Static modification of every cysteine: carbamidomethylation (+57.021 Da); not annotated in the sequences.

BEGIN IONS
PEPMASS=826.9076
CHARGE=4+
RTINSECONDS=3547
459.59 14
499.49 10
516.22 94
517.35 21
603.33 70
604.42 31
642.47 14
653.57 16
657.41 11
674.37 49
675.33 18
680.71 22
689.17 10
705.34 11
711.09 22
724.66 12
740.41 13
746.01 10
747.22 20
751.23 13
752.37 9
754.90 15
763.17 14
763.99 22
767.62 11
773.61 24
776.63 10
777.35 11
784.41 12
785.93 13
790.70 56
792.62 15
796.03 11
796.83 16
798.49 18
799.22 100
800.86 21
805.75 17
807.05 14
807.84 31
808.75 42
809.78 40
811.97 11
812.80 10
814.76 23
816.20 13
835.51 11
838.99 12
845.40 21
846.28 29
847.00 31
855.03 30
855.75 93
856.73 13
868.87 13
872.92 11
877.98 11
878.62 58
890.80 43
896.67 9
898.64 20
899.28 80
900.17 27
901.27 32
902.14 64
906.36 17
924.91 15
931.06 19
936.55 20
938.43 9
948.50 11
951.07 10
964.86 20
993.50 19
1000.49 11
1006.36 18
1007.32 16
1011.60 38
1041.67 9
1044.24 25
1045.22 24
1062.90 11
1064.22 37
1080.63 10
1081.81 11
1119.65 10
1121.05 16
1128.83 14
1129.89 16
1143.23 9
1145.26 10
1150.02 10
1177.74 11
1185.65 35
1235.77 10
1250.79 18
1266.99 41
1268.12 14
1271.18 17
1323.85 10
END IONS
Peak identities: y5 (516.22) | y5 13C (517.35) | y6 (603.33) | y6 13C (604.42) | y7 (674.37) | y7 13C (675.33) | y8 (773.61) | y16++ (798.49) | b15++ (799.22) | y17++ (855.03) | b16++ (855.75) | y18++ (890.80) | b17++ (899.28) | y9 (936.55) | b22++ (1128.83) | b24++ (1266.99)
Sequences that fit: {"AITSAQGEHQINQM[Oxidation]ALSPSGSMLYVASGNAVR": "favoured, 75%", "AITSAQGEHQINQMALSPSGSM[Oxidation]LYVASGNAVR": "outside chance, 10%"}
The fragments leave the site open.
From protein: Kinesin-like protein KIF21B (Kif21b, Q9QXL1); Taxon: Mus musculus

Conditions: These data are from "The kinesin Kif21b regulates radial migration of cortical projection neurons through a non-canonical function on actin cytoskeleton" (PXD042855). Sampled organism(s): Mus musculus. Conditions of this sample: material: brain cortex; time: embryonic day 18. Digest: trypsin. MS instrument: Orbitrap Exploris 480 | fragmentation: CID. Fragment masses are of low resolution, good to about 0.5 m/z.